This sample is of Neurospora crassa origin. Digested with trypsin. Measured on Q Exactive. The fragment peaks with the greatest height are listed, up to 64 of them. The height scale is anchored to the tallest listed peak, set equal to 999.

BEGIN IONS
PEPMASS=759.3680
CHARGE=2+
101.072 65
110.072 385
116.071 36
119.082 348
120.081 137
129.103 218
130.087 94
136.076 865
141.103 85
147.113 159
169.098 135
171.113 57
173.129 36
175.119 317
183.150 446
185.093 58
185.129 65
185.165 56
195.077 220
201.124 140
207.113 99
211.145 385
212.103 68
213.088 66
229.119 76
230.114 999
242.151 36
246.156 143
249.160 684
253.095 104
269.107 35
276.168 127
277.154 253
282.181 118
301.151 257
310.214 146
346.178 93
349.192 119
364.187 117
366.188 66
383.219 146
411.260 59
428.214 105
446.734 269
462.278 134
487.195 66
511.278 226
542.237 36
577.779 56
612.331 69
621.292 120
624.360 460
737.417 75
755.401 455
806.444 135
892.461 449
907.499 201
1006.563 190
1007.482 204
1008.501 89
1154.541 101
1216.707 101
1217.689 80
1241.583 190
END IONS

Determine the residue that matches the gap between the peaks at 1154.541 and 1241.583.
The interval measures 87.042 and matches serine (S), residue mass 87.032.

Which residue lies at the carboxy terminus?
R, arginine.

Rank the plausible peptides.
YLSFDHMLQHAR [very high, 99%]

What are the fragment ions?
101.072: imm Q; 110.072: imm H; 120.081: imm F; 136.076: imm Y; 173.129: int(LS-CO); 175.119: y1; 201.124: int(LS); 242.151: int(LQ); 246.156: y2; 249.160: a2; 253.095: int(DH); 269.107: int(HM); 277.154: b2; 346.178: b3-H2O; 364.187: b3; 366.188: y3-NH3; 383.219: y3; 446.734: y7++; 487.195: int(SFDH); 511.278: y4; 577.779: y9++; 621.292: y10++; 624.360: y5; 755.401: y6; 892.461: y7; 1007.482: b8; 1154.541: y9; 1241.583: y10